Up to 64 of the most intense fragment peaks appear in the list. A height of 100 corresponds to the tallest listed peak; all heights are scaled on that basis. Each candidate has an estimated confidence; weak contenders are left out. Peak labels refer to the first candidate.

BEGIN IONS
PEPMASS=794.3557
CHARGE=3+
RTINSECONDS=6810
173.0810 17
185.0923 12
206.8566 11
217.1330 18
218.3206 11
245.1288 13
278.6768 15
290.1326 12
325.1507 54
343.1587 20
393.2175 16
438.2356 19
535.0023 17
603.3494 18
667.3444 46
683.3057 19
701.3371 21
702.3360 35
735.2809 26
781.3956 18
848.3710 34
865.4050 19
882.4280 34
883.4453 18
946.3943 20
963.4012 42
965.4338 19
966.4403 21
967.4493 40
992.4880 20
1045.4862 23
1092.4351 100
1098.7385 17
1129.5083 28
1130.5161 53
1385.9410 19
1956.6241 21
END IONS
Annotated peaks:
1092.44	b9
667.34	y5
963.40	b8
882.43	y7
848.37	b7
735.28	b6
1045.49	y8
701.34	y11-NH3++
865.41	y7-NH3
781.40	y6
603.35	y5-CH4SO
Candidate: (-17.03)-QWGHNELDEPFYTNPIM(+15.99)YK - 0.90
Formula: C110H149N25O33S
Calculated monoisotopic mass: 2380.0470 Da
Bonds covered: 8 of 18
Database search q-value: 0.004
Protein match: 2-oxoadipate dehydrogenase complex component E1 (DHTKD1, Q96HY7)
Residues: 432-450
Organism: Homo sapiens
Neutral mass: 2380.045 Da
Order not shown by the fragments: Q1-E6, P10-F11, P15-K19

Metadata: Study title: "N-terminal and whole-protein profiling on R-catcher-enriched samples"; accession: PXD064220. The sample is from Homo sapiens. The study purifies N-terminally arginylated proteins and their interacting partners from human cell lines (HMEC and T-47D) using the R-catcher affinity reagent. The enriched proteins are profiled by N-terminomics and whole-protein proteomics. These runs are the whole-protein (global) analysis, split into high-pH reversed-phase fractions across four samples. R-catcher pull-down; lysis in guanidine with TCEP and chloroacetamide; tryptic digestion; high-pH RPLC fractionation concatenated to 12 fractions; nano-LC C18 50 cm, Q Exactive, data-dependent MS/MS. Recorded for this sample: material: cell line lysate, R-catcher-enriched proteins; treatment: R-catcher pull-down (N-terminal arginylation binder); extract: whole-protein tryptic digest, high-pH RPLC fractionated; fraction: high-pH fraction 06. Digestion of the proteins employed trypsin. Mass spectrometer Q Exactive, fragmentation HCD.